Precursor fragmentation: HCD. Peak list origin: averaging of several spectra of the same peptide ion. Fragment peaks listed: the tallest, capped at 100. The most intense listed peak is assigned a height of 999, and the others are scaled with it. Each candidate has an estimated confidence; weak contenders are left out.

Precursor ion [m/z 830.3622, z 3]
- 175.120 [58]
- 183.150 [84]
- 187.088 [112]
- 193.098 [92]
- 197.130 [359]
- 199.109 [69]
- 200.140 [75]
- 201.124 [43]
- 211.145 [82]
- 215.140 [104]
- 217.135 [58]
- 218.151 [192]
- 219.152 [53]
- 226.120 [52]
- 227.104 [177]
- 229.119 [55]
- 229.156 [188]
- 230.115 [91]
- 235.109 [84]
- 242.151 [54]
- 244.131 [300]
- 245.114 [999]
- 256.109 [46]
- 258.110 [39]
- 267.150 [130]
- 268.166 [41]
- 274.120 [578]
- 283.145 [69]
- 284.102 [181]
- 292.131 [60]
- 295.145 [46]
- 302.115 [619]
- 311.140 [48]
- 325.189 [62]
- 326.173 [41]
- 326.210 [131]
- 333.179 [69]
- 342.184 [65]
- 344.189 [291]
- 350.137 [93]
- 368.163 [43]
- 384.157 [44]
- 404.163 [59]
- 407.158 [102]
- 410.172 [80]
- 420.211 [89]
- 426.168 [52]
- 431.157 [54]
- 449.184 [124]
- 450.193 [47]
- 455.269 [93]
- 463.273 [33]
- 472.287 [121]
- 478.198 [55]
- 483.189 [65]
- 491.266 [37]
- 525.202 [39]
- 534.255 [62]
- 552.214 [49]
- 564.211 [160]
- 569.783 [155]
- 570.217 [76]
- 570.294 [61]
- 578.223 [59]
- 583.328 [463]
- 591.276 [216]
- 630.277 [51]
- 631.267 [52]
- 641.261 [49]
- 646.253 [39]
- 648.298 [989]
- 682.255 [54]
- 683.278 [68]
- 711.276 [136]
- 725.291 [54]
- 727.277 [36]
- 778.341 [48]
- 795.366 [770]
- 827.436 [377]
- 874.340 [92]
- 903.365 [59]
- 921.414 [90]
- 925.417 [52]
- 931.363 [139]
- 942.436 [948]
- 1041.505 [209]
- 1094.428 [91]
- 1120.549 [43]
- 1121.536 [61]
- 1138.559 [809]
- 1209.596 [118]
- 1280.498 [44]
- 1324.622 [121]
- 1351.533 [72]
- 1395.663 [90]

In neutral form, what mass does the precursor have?
2488.065 Da, from (m/z − 1.00728) × 3.

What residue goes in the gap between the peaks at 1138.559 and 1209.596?
Here the gap is 71.037, a match for alanine (A) with its residue mass of 71.037.

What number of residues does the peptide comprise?
It contains 22 residues.

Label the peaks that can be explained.
mz,ion
218.151,y2 +AK
333.179,y3 +D
420.211,y4 +S
534.255,y5 +N
591.276,y6 +G
648.298,y7 +G
795.366,y8 +F
942.436,y9 +F
1041.505,y10 +V
1138.559,y11 +P
569.783,y11(2+)
1209.596,y12 +A
1324.622,y13 +D
1395.663,y14 +A
302.115,b2 +DW
449.184,b3 +F
564.211,b4 +D
711.276,b5 +F
874.340,b6 +Y
931.363,b7 +G
1094.428,b8 +Y
1280.498,b10 +AD
1351.533,b11 +A
200.140,y2-18
201.124,y2-17
631.267,y7-17
778.341,y8-17
925.417,y9-17
1120.549,y11-18
1121.536,y11-17
284.102,b2-18
274.120,a2
683.278,a5
903.365,a7
197.130,int(PV)
235.109,int(YA)
258.110,int(ADA)
267.150,int(FF-28)
268.166,int(APV)
283.145,int(FY-28)
292.131,int(GYA)
295.145,int(FF)
311.140,int(FY)
350.137,int(YAD)
368.163,int(FYG)
384.157,int(YGY)
407.158,int(GYAD)
410.172,int(FDF)
426.168,int(DFY)
483.189,int(DFYG)
491.266,int(PVFF)
219.152,y2 iso1
450.193,b3 iso1
570.294,y11(2+) iso1

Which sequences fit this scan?
DWFDFYGYADAPVFFGGNSDAK
Match confidence: 99%

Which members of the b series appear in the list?
b2, b3, b4, b5, b6, b7, b8, b10 and b11.

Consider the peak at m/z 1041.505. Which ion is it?
Ion y10 is the peak at m/z 1041.505: the last 10 residues (VFFGGNSDAK), charge 1+.